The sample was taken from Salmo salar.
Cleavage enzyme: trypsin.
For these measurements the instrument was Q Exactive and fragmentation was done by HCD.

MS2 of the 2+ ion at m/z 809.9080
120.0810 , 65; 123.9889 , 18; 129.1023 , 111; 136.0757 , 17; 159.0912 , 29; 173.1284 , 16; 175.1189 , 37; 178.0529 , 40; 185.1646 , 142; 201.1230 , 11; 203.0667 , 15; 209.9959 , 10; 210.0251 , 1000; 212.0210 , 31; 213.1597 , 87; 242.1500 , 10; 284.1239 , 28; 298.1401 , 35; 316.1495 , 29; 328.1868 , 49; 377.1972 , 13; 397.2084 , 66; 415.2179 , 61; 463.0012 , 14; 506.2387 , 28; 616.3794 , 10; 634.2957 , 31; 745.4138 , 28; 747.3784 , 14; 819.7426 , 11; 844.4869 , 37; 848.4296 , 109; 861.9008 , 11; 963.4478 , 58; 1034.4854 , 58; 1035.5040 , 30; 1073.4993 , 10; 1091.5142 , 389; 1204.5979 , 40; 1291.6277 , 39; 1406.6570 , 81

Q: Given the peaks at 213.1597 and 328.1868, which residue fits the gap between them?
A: The match is aspartate (D): gap 115.0271, residue mass 115.0269.

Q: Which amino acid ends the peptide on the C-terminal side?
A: The residue is arginine (R).

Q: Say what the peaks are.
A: y1+ at 175.1189; y3+ at 377.1972; y4+ at 506.2387; y5+ at 634.2957; y6+ at 747.3784; y7+ at 848.4296; y8+ at 963.4478; y9+ at 1034.4854; y10+ at 1091.5142; y11+ at 1204.5979; y12+ at 1291.6277; y13+ at 1406.6570; b2+ at 213.1597; b3+ at 328.1868; b4+ at 415.2179; y10-H2O+ at 1073.4993; b4-H2O+ at 397.2084; a2+ at 185.1646; internal SI-CO at 173.1284; internal SI at 201.1230; internal DS at 203.0667; internal LQ at 242.1500; internal DSI-H2O at 298.1401; internal DSI at 316.1495

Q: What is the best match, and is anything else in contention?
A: LVDSIGADTLQEMAR 99%

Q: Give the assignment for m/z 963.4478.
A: The identity of the m/z 963.4478 peak is y8+: the last 8 residues (DTLQEMAR), charge 1+.

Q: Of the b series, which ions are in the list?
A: b2, b3 and b4.

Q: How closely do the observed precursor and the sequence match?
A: A theoretical m/z of 809.9089 puts the error at -1.1 ppm.